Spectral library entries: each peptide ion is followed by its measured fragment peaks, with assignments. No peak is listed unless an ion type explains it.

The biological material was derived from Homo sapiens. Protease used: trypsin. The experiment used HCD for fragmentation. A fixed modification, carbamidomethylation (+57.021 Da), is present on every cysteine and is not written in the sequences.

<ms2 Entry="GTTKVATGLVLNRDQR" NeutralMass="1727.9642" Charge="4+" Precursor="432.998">
<mz_array>131.081 143.117 159.076 171.112 175.119 212.138 230.149 286.148 303.177 344.677 401.219 450.754 487.286 499.264 507.294 535.807 540.309 558.323 586.330 612.844 621.850 662.380 698.380 716.390</mz_array>
<intensity_array>94 71 99 70 127 34 112 62 999 89 353 527 71 173 124 388 67 112 113 32 149 34 88 89</intensity_array>
<ion>"a2" "int. VA-CO" "b2" "int. VA" "y1" "int. TK-H2O" "int. TK" "y2-NH3" "y2" "y5++" "y6++" "y7++" "b5" "int. LNRD" "y8++" "y9++" "b6-H2O" "b6" "y10++" "y11-H2O++" "y11++" "y12-H2O++" "b8-H2O" "b8"</ion>
</ms2>
Confidence: very high

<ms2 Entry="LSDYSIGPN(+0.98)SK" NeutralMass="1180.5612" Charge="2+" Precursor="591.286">
<mz_array>129.102 136.075 147.113 173.128 183.113 201.123 234.144 298.138 316.149 349.171 366.128 446.225 503.245 616.330 703.362 866.422 981.447 1068.480</mz_array>
<intensity_array>352 351 184 809 140 558 689 286 401 185 133 417 999 302 691 382 688 531</intensity_array>
<ion>"y1-H2O" "immonium Y" "y1" "a2" "b2-H2O" "b2" "y2" "b3-H2O" "b3" "y3" "int. SDY" "y4" "y5" "y6" "y7" "y8" "y9" "y10"</ion>
</ms2>
Confidence: very high